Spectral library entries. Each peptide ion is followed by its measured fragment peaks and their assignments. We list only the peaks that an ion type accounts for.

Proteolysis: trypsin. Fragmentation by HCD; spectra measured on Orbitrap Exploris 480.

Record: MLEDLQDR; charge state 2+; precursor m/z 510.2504
104.053 374 immonium M
175.120 220 y1
217.138 994 a2
245.133 231 b2
290.145 30 y2
358.163 28 int(LED)
418.207 61 y3
531.291 222 y4
646.319 321 y5
757.352 102 y6-H2O
775.362 999 y6
888.448 327 y7
How sure: 0.99

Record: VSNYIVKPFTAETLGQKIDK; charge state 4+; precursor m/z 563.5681
129.103 999 y1-H2O
136.076 272 immonium Y
147.114 139 y1
159.114 351 a2
187.109 307 b2
262.141 153 y2
451.771 195 y8 2+
559.289 163 b5-H2O
688.402 787 y6
715.394 186 y13-H2O 2+
718.059 138 y19 3+
718.398 293 y19 3+ 13C
724.396 743 y13 2+
788.446 266 y14 2+
801.490 270 y7
837.976 261 y15 2+
894.525 170 y16 2+
895.025 219 y16 2+ 13C
902.532 317 y8
1013.577 198 y9-H2O
1031.588 152 y9
1447.801 199 y13
How sure: 0.99

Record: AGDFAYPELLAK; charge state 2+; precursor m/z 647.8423
120.082 387 immonium F
129.067 118 b2
129.103 86 y1-H2O
136.076 95 immonium Y
147.114 60 y1
191.118 57 int(FA-CO)
218.151 104 y2
219.114 110 int(FA)
227.104 78 int(PE)
235.109 140 int(AY)
243.136 88 int(EL)
244.094 432 b3
263.104 72 int(DF)
320.127 50 int(GDF)
331.234 96 y3
334.141 82 int(DFA)
340.190 196 int(PEL)
363.168 183 a4
391.166 108 b4
434.205 70 a5
444.322 99 y4
453.274 88 int(PELL)
462.202 122 b5
524.309 56 int(PELLA)
670.418 999 y6
833.483 601 y7
904.519 444 y8
1051.588 120 y9
How sure: 0.99

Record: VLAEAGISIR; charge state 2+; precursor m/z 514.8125
102.056 40 immonium E
173.094 40 int(AE-CO)
175.119 123 y1
185.166 521 a2
201.089 67 int(AE)
213.161 330 b2
284.201 54 b3
288.205 69 y2
314.172 30 int(LAE)
375.236 53 y3
488.320 29 y4
545.342 239 y5
616.380 373 y6
745.424 326 y7
816.461 999 y8
929.548 132 y9
How sure: 0.99

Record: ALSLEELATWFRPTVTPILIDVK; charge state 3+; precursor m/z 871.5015
129.104 144 y1-H2O
147.114 139 y1
157.134 684 a2
173.130 281 int(LS-CO)
185.129 450 b2
201.125 216 int(LS)
243.137 97 int(LE)
246.183 389 y2
254.153 276 b3-H2O
272.161 447 b3
330.170 114 int(SLE)
361.211 168 y3
474.298 101 y4
514.294 96 b5
552.341 114 int(PILID)
625.326 97 b6-H2O
749.956 115 y13 2+
842.997 141 y14 2+
893.521 417 y15 2+
929.041 649 y16 2+
929.542 919 y16 2+ 13C
985.580 324 y17 2+
1050.112 555 y18 2+
1114.623 638 y19 2+
1115.126 999 y19 2+ 13C
1171.171 161 y20 2+
1171.666 343 y20 2+ 13C
1214.684 418 y21 2+
How sure: 0.99

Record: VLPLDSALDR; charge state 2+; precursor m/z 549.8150
175.120 511 y1
185.166 561 a2
213.161 163 b2
443.739 999 y8 2+
561.304 193 y5
676.330 828 y6
789.412 472 y7
886.469 926 y8
How sure: 0.99